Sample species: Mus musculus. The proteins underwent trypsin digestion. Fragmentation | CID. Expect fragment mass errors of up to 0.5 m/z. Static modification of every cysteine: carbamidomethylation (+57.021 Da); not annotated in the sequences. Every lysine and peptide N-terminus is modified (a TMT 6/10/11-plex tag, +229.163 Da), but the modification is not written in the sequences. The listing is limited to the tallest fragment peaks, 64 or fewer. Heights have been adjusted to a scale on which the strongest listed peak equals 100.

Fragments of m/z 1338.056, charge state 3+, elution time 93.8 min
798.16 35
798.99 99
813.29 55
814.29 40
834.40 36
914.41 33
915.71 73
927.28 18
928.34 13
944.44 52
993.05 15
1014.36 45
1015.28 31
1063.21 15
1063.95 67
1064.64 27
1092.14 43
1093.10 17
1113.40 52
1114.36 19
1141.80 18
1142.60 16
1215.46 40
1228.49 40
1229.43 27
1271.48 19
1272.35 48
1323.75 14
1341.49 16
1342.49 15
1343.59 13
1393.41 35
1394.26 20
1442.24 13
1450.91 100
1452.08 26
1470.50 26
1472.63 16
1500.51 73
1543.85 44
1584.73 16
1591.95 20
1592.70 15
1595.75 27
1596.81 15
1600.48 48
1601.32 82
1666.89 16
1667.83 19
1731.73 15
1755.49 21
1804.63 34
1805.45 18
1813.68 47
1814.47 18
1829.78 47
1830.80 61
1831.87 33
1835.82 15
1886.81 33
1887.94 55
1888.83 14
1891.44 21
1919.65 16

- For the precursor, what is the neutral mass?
  Take the m/z, subtract 1.00728, multiply what remains by 3, and you get 4011.146 Da.

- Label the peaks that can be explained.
  813.29 (y8), 927.28 (y9), 1014.36 (y10), 1113.40 (y11), 1228.49 (y12), 1341.49 (y13), 1470.50 (y14), 1063.95 (y20^2), 1092.14 (y21^2), 1323.75 (y25^2), 1835.82 (y32^2), 914.41 (b4), 1595.75 (b10), 1666.89 (b11), 834.40 (b11^2), 1829.78 (b12), 915.71 (b12^2), 1886.81 (b13), 944.44 (b13^2), 1141.80 (b17^2), 1215.46 (b18^2), 1271.48 (b19^2), 1600.48 (b25^2), 1891.44 (b31^2), 1919.65 (b32^2), 928.34 (y9 isotope), 1015.28 (y10 isotope), 1114.36 (y11 isotope), 1229.43 (y12 isotope), 1342.49 (y13 isotope), 1596.81 (b10 isotope), 1667.83 (b11 isotope), 1830.80 (b12 isotope)

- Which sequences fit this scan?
  1. LITKPQNLNDAYGPPSNFLEIDVSNPQTVGVGR, probability 99%

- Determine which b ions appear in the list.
  b4, b10, b11, b12, b13, b17, b18, b19, b25, b31 and b32.

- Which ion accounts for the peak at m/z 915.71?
  The peak at m/z 915.71 is assigned to b12^2, which represents the first 12 residues (LITKPQNLNDAY), charge 2+.

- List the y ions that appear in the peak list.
  y8, y9, y10, y11, y12, y13, y14, y20, y21, y25 and y32.

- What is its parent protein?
  Sorting nexin-3 (Snx3, O70492), residues 11 to 43.